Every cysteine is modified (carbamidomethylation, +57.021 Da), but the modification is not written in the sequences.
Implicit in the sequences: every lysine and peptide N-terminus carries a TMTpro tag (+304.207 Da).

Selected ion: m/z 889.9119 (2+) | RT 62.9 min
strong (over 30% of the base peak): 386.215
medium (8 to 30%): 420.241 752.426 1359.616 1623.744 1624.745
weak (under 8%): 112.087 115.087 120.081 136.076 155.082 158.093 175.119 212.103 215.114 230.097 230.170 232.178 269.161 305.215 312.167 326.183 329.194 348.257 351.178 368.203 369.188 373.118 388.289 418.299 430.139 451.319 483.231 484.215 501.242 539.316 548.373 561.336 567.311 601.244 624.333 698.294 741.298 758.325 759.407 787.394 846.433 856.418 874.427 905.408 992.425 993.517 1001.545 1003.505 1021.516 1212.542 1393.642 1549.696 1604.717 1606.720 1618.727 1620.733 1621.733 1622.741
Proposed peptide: DFGYSFPCDGPGR, probability 99%
Chemical formula: C73[13C]7H112N18[15N]2O24S
Explained intensity: 62%
Cleavages seen: 10 of 12
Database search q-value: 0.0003
Order not shown by the fragments: P7-C8, P11-G12
Fragment annotation: 386.215 (y4), 420.241 (b1), 175.119 (y1), 369.188 (y4-NH3), 874.427 (b5), 758.325 (y7), 741.298 (y7-NH3), 787.394 (b4), 624.333 (b3), 305.215 (tag ion), 373.118 (int PCD), 856.418 (b5-H2O), 312.167 (y3-NH3), 992.425 (y9), 329.194 (y3), 112.087 (imm(R-NH3)), 120.081 (imm(F)), 430.139 (int PCDG), 155.082 (int GP), 368.203 (y4-H2O), 567.311 (b2), 501.242 (y5), 158.093 (y1-NH3), 846.433 (a5), 484.215 (y5-NH3), 483.231 (y5-H2O), 215.114 (y2-NH3), 136.076 (imm(Y)), 212.103 (int GPG), 539.316 (a2)

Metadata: Source organism: Arabidopsis thaliana. Experimental condition: material: seedlings; medium: MS solid medium. Enzyme: trypsin. The peptide ions were fragmented by HCD; the mass spectrometer was Q Exactive HF.